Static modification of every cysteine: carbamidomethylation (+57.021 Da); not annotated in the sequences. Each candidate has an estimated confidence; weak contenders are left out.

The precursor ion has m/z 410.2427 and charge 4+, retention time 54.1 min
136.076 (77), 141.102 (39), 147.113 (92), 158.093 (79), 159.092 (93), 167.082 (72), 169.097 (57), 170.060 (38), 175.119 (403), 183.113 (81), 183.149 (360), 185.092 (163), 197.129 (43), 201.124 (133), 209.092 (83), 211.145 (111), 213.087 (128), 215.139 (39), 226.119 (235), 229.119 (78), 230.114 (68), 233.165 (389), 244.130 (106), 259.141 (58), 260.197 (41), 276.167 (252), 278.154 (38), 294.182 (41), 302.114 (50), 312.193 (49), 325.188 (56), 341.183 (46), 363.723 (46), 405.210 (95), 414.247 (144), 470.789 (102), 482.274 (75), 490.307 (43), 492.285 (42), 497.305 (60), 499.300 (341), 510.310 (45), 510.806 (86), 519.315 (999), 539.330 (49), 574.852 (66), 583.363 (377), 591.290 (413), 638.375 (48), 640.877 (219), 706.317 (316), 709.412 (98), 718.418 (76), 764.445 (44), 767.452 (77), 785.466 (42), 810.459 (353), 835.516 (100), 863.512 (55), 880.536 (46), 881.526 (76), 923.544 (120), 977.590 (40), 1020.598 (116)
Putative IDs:
1. IFPDKPITARPAGVR | firm, 99%
Modifications: none
Chemical formula: C75H124N22O19
Mass error: +0.2 ppm
Matched intensity: 67%
Bond coverage: 9 of 14
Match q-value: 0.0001
Source protein: Large ribosomal subunit protein uL16 (rplP, Q8RIG2)
Stretches of unproven order: I1-P3, P11-V14
Assigned peaks: 141.102 [internal PA-28]; 158.093 [y1-17]; 169.097 [internal PA]; 175.119 [y1]; 183.149 [internal PI-28]; 185.092 [internal PD-28]; 197.129 [internal IT-18]; 211.145 [internal PI]; 213.087 [internal PD]; 215.139 [internal IT]; 226.119 [internal PAG]; 233.165 [a2]; 244.130 [internal DK]; 294.182 [internal PIT-18]; 312.193 [internal PIT]; 325.188 [internal PAGV]; 341.183 [b6-17^2]; 363.723 [y7^2]; 414.247 [y8^2]; 470.789 [y9^2]; 482.274 [y5-17]; 492.285 [b9^2]; 499.300 [y5]; 510.310 [y10-18^2]; 510.806 [y10-17^2]; 519.315 [y10^2]; 539.330 [internal PITAR]; 574.852 [y11-17^2]; 583.363 [y11^2]; 638.375 [y6-17]; 640.877 [y12^2]; 709.412 [y7-17]; 810.459 [y8-17]; 923.544 [y9-17]; 1020.598 [y10-17]

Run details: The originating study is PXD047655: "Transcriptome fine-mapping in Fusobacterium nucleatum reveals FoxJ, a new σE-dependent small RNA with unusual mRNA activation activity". Source species: Fusobacterium nucleatum subsp. nucleatum ATCC 23726. Experimental condition: strain: ATCC 23726; material: cells; genome: NZ_CP028109.1. Cleavage enzyme: trypsin. Instrument used: Orbitrap Fusion. Fragmentation used: HCD.